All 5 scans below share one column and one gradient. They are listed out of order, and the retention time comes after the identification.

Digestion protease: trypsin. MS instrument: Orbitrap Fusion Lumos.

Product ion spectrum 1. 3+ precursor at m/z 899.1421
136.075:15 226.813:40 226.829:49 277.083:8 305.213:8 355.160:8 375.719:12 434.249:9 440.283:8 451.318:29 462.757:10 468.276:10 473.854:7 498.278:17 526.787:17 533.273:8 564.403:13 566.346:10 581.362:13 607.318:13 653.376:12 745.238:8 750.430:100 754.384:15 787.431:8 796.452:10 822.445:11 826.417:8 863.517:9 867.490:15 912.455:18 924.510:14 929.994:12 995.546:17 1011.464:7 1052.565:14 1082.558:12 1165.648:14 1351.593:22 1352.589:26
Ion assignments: y1 (451.318), y2 (566.346), y3 (653.376), y4 (750.430), y4 2+ (375.719), y5 (863.517), b1 (468.276), b2 (581.362), b4 (796.452), b5 (867.490), b6 (924.510), b7 (995.546), b8 (1052.565), b9 (1165.648), a1 (440.283), int. M[+15.9949]E (277.083), immonium Y (136.075), cleaved tag (305.213)
Candidates, best first:
1. [+304.2071]-YLSQAGAGLM[+15.9949]ELDYLPSDK[+304.2071] | 99%
Elution time: 84.0 minutes

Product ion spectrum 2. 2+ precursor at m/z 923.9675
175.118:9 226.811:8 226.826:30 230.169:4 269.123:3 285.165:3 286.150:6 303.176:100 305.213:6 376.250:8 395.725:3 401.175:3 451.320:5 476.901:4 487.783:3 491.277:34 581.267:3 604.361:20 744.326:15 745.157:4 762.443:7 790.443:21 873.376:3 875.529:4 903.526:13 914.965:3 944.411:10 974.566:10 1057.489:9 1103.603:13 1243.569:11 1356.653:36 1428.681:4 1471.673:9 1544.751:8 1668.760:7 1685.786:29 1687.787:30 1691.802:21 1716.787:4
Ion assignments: y1 (175.118), y2 (303.176), y4 (581.267), y5 (744.326), y6 (873.376), y7 (944.411), y8 (1057.489), y9 (1243.569), y10 (1356.653), y11 (1471.673), b1 (376.250), b2 (491.277), b3 (604.361), b4 (790.443), b5 (903.526), b6 (974.566), b7 (1103.603), b10 (1544.751), y2-H2O (285.165), y2-NH3 (286.150), y3-NH3 (401.175), a4 (762.443), a5 (875.529), precursor-H2O 2+ (914.965), cleaved tag (305.213)
Candidates, best first:
1. [+304.2071]-ADLWLAEYYDQR | 99%
Elution time: 82.7 minutes

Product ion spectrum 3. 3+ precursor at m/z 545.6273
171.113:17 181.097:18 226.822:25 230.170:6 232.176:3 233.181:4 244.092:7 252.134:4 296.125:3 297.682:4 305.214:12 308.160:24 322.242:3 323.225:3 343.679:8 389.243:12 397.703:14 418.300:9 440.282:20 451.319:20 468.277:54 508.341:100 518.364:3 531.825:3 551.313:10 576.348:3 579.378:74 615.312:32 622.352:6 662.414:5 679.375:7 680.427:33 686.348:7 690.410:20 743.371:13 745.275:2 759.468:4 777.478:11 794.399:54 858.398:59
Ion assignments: y1 (451.319), y2 (508.341), y3 (579.378), y4 (680.427), y5 (777.478), y5 2+ (389.243), b1 (468.277), b2 (615.312), b3 (686.348), b4 (743.371), b5 (858.398), y4-H2O (662.414), y5-H2O (759.468), b2-CH4SO (551.313), b3-CH4SO (622.352), b4-CH4SO (679.375), b5-CH4SO (794.399), a1 (440.282), int. AGD (244.092), cleaved tag (305.214)
Candidates, best first:
1. [+304.2071]-YM[+15.9949]AGDPTAGK[+304.2071] | 99%
Elution time: 44.2 minutes

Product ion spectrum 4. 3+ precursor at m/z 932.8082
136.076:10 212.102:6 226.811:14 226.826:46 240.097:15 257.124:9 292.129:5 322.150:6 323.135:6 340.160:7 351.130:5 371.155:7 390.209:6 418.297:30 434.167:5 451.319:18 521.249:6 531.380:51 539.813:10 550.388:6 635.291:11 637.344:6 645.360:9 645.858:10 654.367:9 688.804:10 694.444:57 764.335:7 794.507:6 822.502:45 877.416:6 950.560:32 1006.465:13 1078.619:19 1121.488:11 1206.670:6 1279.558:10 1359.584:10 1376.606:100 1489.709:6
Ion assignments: y3 (390.209), y4 (521.249), y5 (635.291), y6 (764.335), y7 (877.416), y8 (1006.465), y9 (1121.488), y11 (1279.558), y12 (1376.606), y12 2+ (688.804), b1 (418.297), b2 (531.380), b3 (694.444), b4 (822.502), b5 (950.560), b6 (1078.619), b7 (1206.670), y12-NH3 (1359.584), a4 (794.507), int. QQ (257.124), int. YQ (292.129), int. PSAD (371.155), immonium Y (136.076)
Candidates, best first:
1. [+304.2071]-ILYQQQQTLPSADELENMTNR | 99%
Elution time: 77.9 minutes

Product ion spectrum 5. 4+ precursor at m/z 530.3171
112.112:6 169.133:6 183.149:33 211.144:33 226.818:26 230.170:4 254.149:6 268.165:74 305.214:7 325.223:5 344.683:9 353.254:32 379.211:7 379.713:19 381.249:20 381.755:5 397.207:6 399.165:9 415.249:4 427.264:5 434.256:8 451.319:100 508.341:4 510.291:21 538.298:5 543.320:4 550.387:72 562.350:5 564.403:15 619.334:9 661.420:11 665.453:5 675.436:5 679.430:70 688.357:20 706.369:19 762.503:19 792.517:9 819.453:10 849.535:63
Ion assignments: y1 (451.319), y2 (564.403), y3 (665.453), y4 (762.503), y4 2+ (381.755), b1 (434.256), b3 (619.334), b4 (706.369), b5 (819.453), b4-H2O (688.357), int. PVG (254.149), int. PVGVGQ (538.298), cleaved tag (305.214)
Candidates, best first:
1. [+304.2071]-EGQSLPVGVGQPTLK[+304.2071] | 99%
Elution time: 66.8 minutes